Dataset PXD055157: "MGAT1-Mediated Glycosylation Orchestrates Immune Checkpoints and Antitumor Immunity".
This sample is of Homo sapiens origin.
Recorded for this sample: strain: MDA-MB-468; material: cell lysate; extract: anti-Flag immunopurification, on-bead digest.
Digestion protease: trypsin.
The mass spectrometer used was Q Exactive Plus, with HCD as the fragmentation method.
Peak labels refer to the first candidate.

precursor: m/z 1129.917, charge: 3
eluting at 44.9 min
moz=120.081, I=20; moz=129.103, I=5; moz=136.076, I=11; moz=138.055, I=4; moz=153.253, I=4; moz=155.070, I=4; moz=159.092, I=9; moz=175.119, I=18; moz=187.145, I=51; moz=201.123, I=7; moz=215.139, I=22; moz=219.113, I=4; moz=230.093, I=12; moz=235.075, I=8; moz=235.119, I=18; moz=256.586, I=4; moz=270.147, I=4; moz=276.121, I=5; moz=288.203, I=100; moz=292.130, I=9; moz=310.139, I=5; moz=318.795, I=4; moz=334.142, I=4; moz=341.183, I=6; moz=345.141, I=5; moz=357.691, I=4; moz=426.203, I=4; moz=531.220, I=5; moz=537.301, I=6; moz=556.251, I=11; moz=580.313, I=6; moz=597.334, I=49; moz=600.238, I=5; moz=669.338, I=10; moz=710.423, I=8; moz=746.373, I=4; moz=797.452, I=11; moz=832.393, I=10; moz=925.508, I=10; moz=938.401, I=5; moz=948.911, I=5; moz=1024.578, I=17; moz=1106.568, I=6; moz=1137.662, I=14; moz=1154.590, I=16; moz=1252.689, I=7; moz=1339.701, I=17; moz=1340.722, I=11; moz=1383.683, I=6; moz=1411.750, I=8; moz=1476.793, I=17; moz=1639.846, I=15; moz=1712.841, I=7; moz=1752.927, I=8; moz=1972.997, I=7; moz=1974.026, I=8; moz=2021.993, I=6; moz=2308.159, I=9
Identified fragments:
175.119 → y1 +R
288.203 → y2 +L
597.334 → y5 +PPD
710.423 → y6 +L
797.452 → y7 +S
925.508 → y8 +Q
1024.578 → y9 +V
1137.662 → y10 +I
1252.689 → y11 +D
1476.793 → y13 +HS
1639.846 → y14 +Y
1752.927 → y15 +I
1972.997 → y17 +GY
2308.159 → y20 +PHT
1154.590 → y20²⁺
215.139 → b2 +TL
580.313 → y5-NH3
341.183 → b4-H2O
187.145 → a2
201.123 → int(LS)
235.119 → int(PH)
276.121 → int(SST)
292.130 → int(SGF)
310.139 → int(PPD)
556.251 → int(PHTGY)
669.338 → int(PHTGYI)
120.081 → immonium F
136.076 → immonium Y
Candidate sequences:
1. TLSGFSSTSVLPHTGYIYHSDIVQSLPPDLR | high, 99%
Formula: C153H235N39O48
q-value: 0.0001
Source protein: U4/U6 small nuclear ribonucleoprotein Prp31 (PRPF31, Q8WWY3)
Taxon: Homo sapiens
Order taken from the database: T1-L2, S3-L11, P12-T14, G15-Y16, H19-S20, P27-D29